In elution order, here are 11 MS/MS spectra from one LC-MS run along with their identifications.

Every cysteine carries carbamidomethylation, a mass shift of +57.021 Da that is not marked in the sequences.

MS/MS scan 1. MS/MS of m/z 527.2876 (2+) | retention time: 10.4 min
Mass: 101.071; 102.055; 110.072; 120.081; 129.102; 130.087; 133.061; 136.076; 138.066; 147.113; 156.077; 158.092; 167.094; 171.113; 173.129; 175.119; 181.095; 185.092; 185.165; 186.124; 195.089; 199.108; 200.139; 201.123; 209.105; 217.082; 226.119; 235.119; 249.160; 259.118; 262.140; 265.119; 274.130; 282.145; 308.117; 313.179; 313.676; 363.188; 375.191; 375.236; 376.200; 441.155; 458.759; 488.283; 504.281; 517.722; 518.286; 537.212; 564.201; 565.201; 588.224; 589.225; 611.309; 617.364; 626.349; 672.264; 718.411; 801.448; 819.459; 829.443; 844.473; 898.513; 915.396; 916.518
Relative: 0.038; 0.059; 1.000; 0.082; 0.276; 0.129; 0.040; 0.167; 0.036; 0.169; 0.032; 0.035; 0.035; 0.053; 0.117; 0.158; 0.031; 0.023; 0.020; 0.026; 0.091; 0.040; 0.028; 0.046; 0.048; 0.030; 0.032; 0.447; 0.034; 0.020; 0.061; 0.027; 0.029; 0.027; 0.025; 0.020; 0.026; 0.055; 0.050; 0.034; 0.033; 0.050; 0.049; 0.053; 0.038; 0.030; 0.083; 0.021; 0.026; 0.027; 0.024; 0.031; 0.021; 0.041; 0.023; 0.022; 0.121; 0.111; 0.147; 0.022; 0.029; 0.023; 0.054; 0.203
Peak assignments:
ion	m/z
y1 +R	175.119
y3 +SL	375.236
y4 +E	504.281
y5 +I	617.364
y6 +T	718.411
y7 +T	819.459
y8 +P	916.518
y8^2	458.759
b2 +HP	235.119
y1-NH3	158.092
y7-H2O	801.448
parent-H2O^2	518.286
internal-PT-CO	171.113
internal-SL-CO	173.129
internal-PT	199.108
internal-SL	201.123
internal-ES	217.082
imm. E	102.055
imm. H	110.072
Possible sequences:
#1 HPTTIESLR: 0.99
Theoretical neutral mass: 1052.5615 Da
Error: -0.8 ppm
Intensity explained: 56%
Bonds covered: 7 of 8
Source protein: Signal recognition particle subunit SEC65 (SEC65, P29478)
Taxon: Saccharomyces cerevisiae
Measured neutral mass: 1052.561 Da
Order not fixed by the main ion series: S7-L8

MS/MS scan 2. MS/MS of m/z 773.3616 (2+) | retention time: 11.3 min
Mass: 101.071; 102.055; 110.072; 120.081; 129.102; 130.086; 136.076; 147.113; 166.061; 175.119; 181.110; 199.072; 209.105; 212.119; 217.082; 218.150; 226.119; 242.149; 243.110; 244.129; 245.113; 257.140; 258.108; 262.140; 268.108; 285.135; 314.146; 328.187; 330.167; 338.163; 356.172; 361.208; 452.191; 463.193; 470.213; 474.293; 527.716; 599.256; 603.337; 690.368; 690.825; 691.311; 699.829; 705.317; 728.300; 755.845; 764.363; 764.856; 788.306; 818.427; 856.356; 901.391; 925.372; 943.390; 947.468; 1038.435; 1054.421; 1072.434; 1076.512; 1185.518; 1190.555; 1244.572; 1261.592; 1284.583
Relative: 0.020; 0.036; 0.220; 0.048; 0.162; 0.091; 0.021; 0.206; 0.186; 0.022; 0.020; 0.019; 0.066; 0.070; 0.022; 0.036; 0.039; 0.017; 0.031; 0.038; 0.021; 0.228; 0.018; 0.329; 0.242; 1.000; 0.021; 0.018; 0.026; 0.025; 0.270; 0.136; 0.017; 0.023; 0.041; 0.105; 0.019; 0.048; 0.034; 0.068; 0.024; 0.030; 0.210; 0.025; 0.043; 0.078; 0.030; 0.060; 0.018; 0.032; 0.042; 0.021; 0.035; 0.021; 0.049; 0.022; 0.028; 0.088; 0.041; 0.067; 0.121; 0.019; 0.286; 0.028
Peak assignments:
ion	m/z
y1 +K	147.113
y2 +D	262.140
y3 +V	361.208
y4 +L	474.293
y5 +E	603.337
y6 +S	690.368
y7 +Q	818.427
y8 +E	947.468
y9 +E	1076.512
y10 +N	1190.555
y11 +A	1261.592
y12^2 +H	699.829
b2 +FH	285.135
b3 +A	356.172
b4 +N	470.213
b5 +E	599.256
b6 +E	728.300
b7 +Q	856.356
b8 +S	943.390
b9 +E	1072.434
b10 +L	1185.518
b11 +V	1284.583
y1-H2O	129.102
y1-NH3	130.086
y2-H2O	244.129
y2-NH3	245.113
y11-NH3	1244.572
y12-H2O^2	690.825
b3-H2O	338.163
b8-H2O	925.372
b8-H2O^2	463.193
b9-H2O	1054.421
b9-H2O^2	527.716
b12-H2O^2	691.311
a2	257.140
parent-H2O^2	764.363
parent-NH3^2	764.856
internal-HA-CO	181.110
internal-SE-H2O	199.072
internal-HA	209.105
internal-SE	217.082
internal-EQ	258.108
internal-LVD	328.187
internal-SEL	330.167
internal-HANE	452.191
imm. Q	101.071
imm. E	102.055
imm. H	110.072
imm. F	120.081
Possible sequences:
#1 FHANEEQSELVDK: 0.99
Theoretical neutral mass: 1544.7107 Da
Error: -1.3 ppm
Intensity explained: 84%
Bonds covered: 12 of 12
Source protein: RNA exonuclease NGL2 (NGL2, Q03264)
Taxon: Saccharomyces cerevisiae
Measured neutral mass: 1544.709 Da
Order not fixed by the main ion series: none

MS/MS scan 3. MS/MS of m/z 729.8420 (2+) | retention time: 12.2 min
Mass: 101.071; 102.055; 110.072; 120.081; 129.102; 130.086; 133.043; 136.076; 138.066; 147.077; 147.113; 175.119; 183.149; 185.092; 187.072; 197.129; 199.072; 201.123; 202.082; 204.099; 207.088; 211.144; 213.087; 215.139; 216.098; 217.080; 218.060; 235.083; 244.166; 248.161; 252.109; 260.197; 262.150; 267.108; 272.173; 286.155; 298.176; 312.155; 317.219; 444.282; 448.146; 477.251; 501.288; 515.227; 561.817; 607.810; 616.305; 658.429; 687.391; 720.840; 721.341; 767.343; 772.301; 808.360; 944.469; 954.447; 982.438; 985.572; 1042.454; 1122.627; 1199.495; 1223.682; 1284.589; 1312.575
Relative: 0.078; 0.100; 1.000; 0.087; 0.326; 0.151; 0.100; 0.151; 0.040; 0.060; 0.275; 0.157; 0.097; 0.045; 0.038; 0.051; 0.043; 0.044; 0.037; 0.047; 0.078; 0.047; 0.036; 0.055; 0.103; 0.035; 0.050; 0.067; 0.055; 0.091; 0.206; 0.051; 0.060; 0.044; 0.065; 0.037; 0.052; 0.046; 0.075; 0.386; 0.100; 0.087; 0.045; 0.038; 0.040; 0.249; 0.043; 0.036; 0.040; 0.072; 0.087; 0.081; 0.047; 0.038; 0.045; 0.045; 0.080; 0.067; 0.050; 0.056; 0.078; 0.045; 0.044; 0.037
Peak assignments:
ion	m/z
y1 +K	147.113
y2 +L	260.197
y3 +G	317.219
y4 +C	477.251
y6 +PI	687.391
y8 +PC	944.469
y10^2 +NR	607.810
b4	515.227
b6 +PC	772.301
b8 +PI	982.438
b10 +CG	1199.495
b11 +L	1312.575
y1-H2O	129.102
y1-NH3	130.086
a1	102.055
a2	217.080
a8	954.447
a11	1284.589
parent-H2O^2	720.840
imm. C(cam)	133.043
parent-H2O^2 13C	721.341
Possible sequences:
#1 EDNRPCPICGLK: 0.99
Theoretical neutral mass: 1457.6755 Da
Error: -4.2 ppm
Intensity explained: 34%
Bonds covered: 7 of 11
Source protein: Branchpoint-bridging protein (MSL5, Q12186)
Taxon: Saccharomyces cerevisiae
Measured neutral mass: 1457.669 Da
Order not fixed by the main ion series: E1-D2, N3-R4, P5-C6, P7-I8

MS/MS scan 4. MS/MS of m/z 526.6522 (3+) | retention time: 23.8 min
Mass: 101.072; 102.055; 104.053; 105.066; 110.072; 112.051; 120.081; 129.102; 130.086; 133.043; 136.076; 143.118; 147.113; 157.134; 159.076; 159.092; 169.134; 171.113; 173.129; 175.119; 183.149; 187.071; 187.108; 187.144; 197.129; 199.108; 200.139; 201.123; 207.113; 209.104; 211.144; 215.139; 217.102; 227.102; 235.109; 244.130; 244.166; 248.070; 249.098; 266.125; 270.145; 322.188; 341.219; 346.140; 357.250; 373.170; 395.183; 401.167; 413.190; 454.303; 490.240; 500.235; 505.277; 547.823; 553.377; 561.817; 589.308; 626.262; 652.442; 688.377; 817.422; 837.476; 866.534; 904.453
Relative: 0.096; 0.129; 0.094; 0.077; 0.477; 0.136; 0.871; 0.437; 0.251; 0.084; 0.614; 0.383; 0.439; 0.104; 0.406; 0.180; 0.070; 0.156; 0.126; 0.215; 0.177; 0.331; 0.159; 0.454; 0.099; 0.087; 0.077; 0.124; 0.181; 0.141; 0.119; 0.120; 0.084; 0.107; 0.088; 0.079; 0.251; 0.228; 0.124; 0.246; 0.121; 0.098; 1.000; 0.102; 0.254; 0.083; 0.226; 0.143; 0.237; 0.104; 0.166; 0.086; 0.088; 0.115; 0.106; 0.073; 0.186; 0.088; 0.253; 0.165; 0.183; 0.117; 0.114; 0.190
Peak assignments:
ion	m/z
y1 +K	147.113
y3 +PL	357.250
b2 +GI	171.113
b9^2	505.277
b10^2 +I	561.817
y1-H2O	129.102
y1-NH3	130.086
a2	143.118
internal-IAH	322.188
imm. E	102.055
imm. H	110.072
imm. Y	136.076
Possible sequences:
#1 GIAHIKPEYIVPLK: 0.90
Theoretical neutral mass: 1576.9341 Da
Error: +0.4 ppm
Intensity explained: 26%
Bonds covered: 5 of 13
Source protein: tRNA-dihydrouridine(47) synthase [NAD(P)(+)] (DUS3, Q06053)
Taxon: Saccharomyces cerevisiae
Measured neutral mass: 1576.935 Da
Order not fixed by the main ion series: G1-I2, A3-Y9, P12-L13

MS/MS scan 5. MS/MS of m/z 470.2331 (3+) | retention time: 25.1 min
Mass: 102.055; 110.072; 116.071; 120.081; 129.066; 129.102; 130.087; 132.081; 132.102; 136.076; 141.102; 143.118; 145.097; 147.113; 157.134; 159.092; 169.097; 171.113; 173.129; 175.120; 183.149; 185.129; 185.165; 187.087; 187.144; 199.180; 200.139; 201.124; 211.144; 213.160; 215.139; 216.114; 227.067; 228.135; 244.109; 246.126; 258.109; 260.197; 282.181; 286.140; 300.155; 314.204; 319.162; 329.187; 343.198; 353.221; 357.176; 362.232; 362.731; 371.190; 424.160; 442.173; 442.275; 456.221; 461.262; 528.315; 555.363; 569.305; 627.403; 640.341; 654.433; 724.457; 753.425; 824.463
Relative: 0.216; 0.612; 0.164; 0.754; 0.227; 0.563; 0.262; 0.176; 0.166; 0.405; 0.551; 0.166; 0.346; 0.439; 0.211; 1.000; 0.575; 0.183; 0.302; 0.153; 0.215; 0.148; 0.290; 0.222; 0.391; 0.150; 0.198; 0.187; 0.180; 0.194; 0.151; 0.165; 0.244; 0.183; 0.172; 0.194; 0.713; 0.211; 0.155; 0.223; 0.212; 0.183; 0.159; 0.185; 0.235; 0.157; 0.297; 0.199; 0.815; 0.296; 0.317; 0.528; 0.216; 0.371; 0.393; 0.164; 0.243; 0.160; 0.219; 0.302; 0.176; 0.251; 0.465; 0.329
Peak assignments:
ion	m/z
y1 +K	147.113
y3 +GD	319.162
y4 +H	456.221
y5 +I	569.305
y6 +A	640.341
y7 +L	753.425
y8 +A	824.463
y9^2 +P	461.262
y1-H2O	129.102
y1-NH3	130.087
b2-H2O	227.067
a1	102.055
internal-PAL	282.181
internal-PALA	353.221
imm. H	110.072
imm. W	159.092
Possible sequences:
#1 EDGWPALAIHGDK: 0.99
Theoretical neutral mass: 1407.6783 Da
Error: -0.6 ppm
Intensity explained: 31%
Bonds covered: 8 of 12
Source protein: ATP-dependent RNA helicase DBP2 (DBP2, P24783)
Taxon: Saccharomyces cerevisiae
Measured neutral mass: 1407.677 Da
Order not fixed by the main ion series: E1-W4, G11-D12

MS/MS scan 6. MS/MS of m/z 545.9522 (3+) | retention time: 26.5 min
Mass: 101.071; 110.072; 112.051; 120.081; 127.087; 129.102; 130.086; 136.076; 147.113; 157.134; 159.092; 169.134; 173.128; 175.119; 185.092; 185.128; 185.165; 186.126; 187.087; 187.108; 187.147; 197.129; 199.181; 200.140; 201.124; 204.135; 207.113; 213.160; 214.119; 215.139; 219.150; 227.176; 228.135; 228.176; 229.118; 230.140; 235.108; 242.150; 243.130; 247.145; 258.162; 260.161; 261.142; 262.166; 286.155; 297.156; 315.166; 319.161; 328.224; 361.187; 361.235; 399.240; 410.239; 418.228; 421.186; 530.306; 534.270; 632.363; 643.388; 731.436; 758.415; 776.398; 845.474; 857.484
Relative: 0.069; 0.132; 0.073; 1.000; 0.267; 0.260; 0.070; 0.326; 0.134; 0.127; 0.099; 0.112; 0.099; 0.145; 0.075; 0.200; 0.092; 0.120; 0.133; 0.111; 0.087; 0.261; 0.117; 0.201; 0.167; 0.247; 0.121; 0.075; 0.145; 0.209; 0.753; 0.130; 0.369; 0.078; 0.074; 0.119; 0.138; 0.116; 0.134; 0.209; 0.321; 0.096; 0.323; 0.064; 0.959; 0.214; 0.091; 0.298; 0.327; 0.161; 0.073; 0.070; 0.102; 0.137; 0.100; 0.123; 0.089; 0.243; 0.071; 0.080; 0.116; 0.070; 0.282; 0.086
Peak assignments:
ion	m/z
y1 +K	147.113
y2 +G	204.135
y4 +GC	421.186
y5 +L	534.270
y7 +LE	776.398
y1-H2O	129.102
y1-NH3	130.086
y2-H2O	186.126
y2-NH3	187.108
imm. Y	136.076
Possible sequences:
#1 YTKPGDVVLELGCGK: 0.90
Theoretical neutral mass: 1634.8338 Da
Error: +0.6 ppm
Intensity explained: 13%
Bonds covered: 5 of 14
Source protein: mRNA cap guanine-N(7) methyltransferase (ABD1, P32783)
Taxon: Saccharomyces cerevisiae
Measured neutral mass: 1634.835 Da
Order not fixed by the main ion series: Y1-V8, L9-E10, G12-C13

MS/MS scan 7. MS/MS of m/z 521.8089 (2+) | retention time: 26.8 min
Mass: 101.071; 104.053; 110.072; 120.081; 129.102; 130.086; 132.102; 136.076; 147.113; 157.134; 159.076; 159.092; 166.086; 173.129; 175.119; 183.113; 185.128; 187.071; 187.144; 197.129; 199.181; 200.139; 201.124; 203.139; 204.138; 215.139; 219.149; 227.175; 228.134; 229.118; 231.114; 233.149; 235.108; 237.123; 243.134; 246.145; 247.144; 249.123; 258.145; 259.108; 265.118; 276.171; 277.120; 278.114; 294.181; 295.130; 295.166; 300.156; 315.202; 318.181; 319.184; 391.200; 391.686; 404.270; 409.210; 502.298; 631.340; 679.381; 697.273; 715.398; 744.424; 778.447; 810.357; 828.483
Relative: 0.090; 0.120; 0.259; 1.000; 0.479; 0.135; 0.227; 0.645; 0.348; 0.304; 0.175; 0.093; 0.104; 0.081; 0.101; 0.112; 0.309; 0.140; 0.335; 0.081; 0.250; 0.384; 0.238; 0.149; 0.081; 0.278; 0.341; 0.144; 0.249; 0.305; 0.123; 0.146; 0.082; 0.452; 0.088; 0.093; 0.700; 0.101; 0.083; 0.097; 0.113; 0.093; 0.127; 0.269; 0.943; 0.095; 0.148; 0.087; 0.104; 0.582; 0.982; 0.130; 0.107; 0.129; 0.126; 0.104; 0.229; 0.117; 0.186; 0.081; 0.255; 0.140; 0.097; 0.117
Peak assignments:
ion	m/z
y1 +K	147.113
y3 +PA	315.202
y7	715.398
y8 +L	828.483
b2 +TL	215.139
y1-H2O	129.102
y1-NH3	130.086
y2-H2O	200.139
y2-NH3	201.124
b2-H2O	197.129
a2	187.144
Possible sequences:
#1 TLLEAISPAK: 0.90
Theoretical neutral mass: 1041.6070 Da
Error: -3.6 ppm
Intensity explained: 17%
Bonds covered: 4 of 9
Source protein: Protein STB1 (STB1, P42845)
Taxon: Saccharomyces cerevisiae
Measured neutral mass: 1041.603 Da
Order not fixed by the main ion series: T1-L2, E4-S7, P8-A9

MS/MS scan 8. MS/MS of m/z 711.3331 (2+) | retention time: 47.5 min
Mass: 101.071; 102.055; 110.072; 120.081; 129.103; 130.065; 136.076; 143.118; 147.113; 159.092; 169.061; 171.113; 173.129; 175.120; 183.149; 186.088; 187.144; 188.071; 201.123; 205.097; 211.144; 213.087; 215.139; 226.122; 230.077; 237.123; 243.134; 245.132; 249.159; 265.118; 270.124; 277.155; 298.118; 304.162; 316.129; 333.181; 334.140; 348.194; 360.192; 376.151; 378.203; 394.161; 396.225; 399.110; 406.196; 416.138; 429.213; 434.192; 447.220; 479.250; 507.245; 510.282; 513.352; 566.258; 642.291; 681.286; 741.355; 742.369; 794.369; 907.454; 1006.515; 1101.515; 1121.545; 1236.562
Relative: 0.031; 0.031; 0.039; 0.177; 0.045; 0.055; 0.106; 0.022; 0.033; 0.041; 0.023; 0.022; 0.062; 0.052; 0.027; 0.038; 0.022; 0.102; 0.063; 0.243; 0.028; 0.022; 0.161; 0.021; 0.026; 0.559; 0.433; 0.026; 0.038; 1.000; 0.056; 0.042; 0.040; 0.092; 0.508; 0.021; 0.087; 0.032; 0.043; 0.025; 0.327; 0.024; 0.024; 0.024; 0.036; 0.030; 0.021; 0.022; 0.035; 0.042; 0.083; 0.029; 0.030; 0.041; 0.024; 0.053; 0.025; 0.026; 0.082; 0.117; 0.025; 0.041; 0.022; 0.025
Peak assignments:
ion	m/z
y1 +R	175.120
y2 +E	304.162
y4 +FD	566.258
y5 +D	681.286
y6 +L	794.369
y7 +L	907.454
y8 +V	1006.515
y9 +D	1121.545
y10 +D	1236.562
b2 +AN	186.088
b4 +DD	416.138
b2-NH3	169.061
b4-NH3	399.110
imm. E	102.055
imm. F	120.081
Possible sequences:
#1 ANDDVLLDFDER: 0.90
Theoretical neutral mass: 1420.6470 Da
Error: +3.2 ppm
Intensity explained: 15%
Bonds covered: 9 of 11
Source protein: AP-1 complex subunit beta-1 (APL2, P36000)
Taxon: Saccharomyces cerevisiae
Measured neutral mass: 1420.652 Da
Order not fixed by the main ion series: A1-N2, F9-D10

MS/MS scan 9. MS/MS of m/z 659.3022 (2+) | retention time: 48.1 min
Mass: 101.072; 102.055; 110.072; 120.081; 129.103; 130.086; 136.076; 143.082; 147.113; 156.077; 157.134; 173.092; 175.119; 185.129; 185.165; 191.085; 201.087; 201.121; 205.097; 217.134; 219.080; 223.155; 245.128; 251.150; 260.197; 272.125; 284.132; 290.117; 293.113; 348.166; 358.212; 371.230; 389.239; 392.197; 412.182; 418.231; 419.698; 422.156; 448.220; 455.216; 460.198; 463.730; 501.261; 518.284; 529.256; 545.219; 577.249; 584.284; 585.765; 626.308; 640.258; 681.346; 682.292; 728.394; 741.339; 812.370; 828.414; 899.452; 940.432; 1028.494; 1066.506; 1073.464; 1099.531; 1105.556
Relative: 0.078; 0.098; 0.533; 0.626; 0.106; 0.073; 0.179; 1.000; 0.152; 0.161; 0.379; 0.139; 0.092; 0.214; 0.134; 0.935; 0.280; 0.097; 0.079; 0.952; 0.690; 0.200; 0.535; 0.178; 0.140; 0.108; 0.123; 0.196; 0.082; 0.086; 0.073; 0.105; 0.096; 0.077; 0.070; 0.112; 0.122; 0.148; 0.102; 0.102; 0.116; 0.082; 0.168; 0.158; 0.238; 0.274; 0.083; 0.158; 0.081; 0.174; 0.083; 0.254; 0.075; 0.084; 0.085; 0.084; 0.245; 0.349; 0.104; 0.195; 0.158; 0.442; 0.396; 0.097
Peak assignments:
ion	m/z
y1 +K	147.113
y2 +L	260.197
y3 +E	389.239
y4 +E	518.284
y5 +Y	681.346
y6 +F	828.414
y7 +A	899.452
y8 +E	1028.494
y9 +A	1099.531
b2 +SM	219.080
b3 +A	290.117
y1-H2O	129.103
y1-NH3	130.086
y3-H2O	371.230
a2	191.085
internal-AEA	272.125
internal-YEE	422.156
imm. E	102.055
imm. F	120.081
imm. Y	136.076
Possible sequences:
#1 SMAEAFYEELK: 0.99
Theoretical neutral mass: 1316.5959 Da
Error: -4.6 ppm
Intensity explained: 38%
Bonds covered: 9 of 10
Source protein: FACT complex subunit POB3 (POB3, Q04636)
Taxon: Saccharomyces cerevisiae
Measured neutral mass: 1316.590 Da
Order not fixed by the main ion series: S1-M2

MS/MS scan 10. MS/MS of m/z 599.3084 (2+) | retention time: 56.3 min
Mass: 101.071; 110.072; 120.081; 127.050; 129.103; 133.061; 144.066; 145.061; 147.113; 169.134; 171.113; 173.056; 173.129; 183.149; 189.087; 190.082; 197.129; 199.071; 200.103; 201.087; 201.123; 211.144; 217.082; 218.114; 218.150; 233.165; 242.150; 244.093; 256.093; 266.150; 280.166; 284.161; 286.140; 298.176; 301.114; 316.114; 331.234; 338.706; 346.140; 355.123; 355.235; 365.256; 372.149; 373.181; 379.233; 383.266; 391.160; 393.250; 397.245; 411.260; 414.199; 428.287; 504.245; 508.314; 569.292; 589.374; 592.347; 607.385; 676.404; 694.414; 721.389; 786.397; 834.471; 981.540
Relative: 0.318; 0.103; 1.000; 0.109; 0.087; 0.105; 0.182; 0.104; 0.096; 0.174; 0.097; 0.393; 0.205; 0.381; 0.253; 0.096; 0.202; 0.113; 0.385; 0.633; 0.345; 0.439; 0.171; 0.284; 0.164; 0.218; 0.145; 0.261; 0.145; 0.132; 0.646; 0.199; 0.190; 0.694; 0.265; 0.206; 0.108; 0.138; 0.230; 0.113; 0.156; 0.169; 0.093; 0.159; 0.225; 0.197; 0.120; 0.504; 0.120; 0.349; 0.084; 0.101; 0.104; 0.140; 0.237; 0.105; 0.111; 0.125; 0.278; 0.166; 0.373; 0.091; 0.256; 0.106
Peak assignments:
ion	m/z
y1 +K	147.113
y2 +A	218.150
y3 +L	331.234
y5 +NF	592.347
y6 +E	721.389
y7 +I	834.471
y8 +F	981.540
b2 +DT	217.082
y1-H2O	129.103
y2-NH3	201.123
b2-H2O	199.071
b3-H2O	346.140
a2	189.087
internal-ENF	391.160
internal-FIEN	504.245
imm. F	120.081
Possible sequences:
#1 DTFIENFLAK: 0.99
Theoretical neutral mass: 1196.6077 Da
Error: -4.6 ppm
Intensity explained: 25%
Bonds covered: 7 of 9
Source protein: Proteasome activator BLM10 (BLM10, P43583)
Taxon: Saccharomyces cerevisiae
Measured neutral mass: 1196.602 Da
Order not fixed by the main ion series: D1-T2, N6-F7

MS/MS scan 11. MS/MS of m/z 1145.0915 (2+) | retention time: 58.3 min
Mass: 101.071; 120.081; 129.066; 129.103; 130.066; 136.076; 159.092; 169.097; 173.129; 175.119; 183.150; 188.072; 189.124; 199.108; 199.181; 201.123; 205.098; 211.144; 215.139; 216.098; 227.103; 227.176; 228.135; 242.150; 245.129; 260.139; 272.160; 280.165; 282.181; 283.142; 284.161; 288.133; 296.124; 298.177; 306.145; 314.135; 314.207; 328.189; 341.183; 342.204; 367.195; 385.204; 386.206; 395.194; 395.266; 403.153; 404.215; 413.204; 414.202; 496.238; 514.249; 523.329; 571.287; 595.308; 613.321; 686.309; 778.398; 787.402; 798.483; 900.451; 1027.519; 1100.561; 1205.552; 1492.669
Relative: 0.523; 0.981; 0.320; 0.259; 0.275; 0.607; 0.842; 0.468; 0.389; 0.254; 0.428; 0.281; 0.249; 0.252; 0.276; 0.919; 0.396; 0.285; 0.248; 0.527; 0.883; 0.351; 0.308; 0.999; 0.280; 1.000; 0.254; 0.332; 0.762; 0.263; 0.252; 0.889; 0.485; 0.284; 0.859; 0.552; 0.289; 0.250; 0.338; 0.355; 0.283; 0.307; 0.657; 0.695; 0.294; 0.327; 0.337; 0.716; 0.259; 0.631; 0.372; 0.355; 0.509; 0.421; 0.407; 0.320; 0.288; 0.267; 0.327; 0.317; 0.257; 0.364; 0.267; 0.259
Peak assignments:
ion	m/z
y5	571.287
y6 +D	686.309
y8 +TI	900.451
y10 +SI	1100.561
b2 +SL	201.123
b3 +L	314.207
y1-H2O	129.103
b19-H2O^2	1027.519
a2	173.129
imm. Q	101.071
imm. Y	136.076
Possible sequences:
#1 SLLQAAVEDYVSITIDHESAK: 0.90
Theoretical neutral mass: 2288.1536 Da
Error: +6.5 ppm
Intensity explained: 17%
Bonds covered: 6 of 20
Source protein: Eukaryotic translation initiation factor 3 subunit A (RPG1, P38249)
Taxon: Saccharomyces cerevisiae
Measured neutral mass: 2288.168 Da
Order not fixed by the main ion series: S1-L2, Q4-V11, S12-I13, T14-I15, H17-K21

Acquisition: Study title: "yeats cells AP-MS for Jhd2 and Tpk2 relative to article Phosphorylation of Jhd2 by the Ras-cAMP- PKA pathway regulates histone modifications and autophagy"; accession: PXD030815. Organism(s): Saccharomyces cerevisiae. The sample: material: affinity-purified protein complexes from cell lysate; medium: YPD rich medium; time: grown to OD600 1.0; extract: anti-FLAG or IgG bead affinity purification, on-bead trypsin digest. Peptides were produced with trypsin as the protease. Measured on Q Exactive HF (HCD).